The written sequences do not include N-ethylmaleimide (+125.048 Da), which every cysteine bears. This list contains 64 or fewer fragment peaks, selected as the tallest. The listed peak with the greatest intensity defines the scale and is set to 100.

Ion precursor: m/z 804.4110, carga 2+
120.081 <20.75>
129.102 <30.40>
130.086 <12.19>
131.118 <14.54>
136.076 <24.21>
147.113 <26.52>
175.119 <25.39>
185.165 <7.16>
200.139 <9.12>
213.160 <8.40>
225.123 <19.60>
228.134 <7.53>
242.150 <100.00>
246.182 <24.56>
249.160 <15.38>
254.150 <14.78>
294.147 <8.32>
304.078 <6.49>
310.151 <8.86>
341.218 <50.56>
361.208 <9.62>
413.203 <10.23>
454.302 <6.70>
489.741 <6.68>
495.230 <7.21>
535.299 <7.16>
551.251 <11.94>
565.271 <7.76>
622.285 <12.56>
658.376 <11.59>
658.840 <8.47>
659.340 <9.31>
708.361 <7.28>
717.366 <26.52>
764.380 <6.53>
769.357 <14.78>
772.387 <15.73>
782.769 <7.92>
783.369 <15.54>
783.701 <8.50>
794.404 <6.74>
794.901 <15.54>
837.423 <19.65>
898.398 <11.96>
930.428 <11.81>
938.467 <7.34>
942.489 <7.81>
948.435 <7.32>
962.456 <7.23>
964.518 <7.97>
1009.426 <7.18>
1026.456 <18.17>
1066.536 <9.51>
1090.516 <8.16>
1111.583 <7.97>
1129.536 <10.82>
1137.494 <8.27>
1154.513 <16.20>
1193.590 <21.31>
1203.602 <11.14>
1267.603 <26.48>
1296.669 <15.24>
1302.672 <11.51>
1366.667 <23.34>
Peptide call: LQVLQQEFAQEM(ox)K (very high, 99%)
Modifications: oxidation on M12; Mass error: +3.1 ppm; Intensity explained: 54%; Observed mass: 1606.807 Da
Fragment annotation: imm F = 120.081, y1-H2O = 129.102, y1-NH3 = 130.086, y1 = 147.113, internal VL-CO = 185.165, internal QV-CO = 200.139, internal VL = 213.160, b2-NH3 = 225.123, internal QV = 228.134, b2 = 242.150, y2 = 294.147, b3 = 341.218, b4 = 454.302, y4 = 551.251, y5 = 622.285, y6 = 769.357, y7 = 898.398, y8-CH4SO = 962.456, y8-NH3 = 1009.426, y8 = 1026.456, y9-CH4SO = 1090.516, y9-NH3 = 1137.494, y9 = 1154.513, y10-CH4SO = 1203.602, y10 = 1267.603, b11-H2O = 1296.669, y11-CH4SO = 1302.672, y11 = 1366.667

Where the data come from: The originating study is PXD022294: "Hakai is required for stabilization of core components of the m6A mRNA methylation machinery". The sample was prepared from Drosophila melanogaster. The sample: strain: S2R+; material: cells; genotype: control knockdown (lacZ dsRNA). Digestion: trypsin. Fragment spectra were generated by HCD and measured on Q Exactive Plus.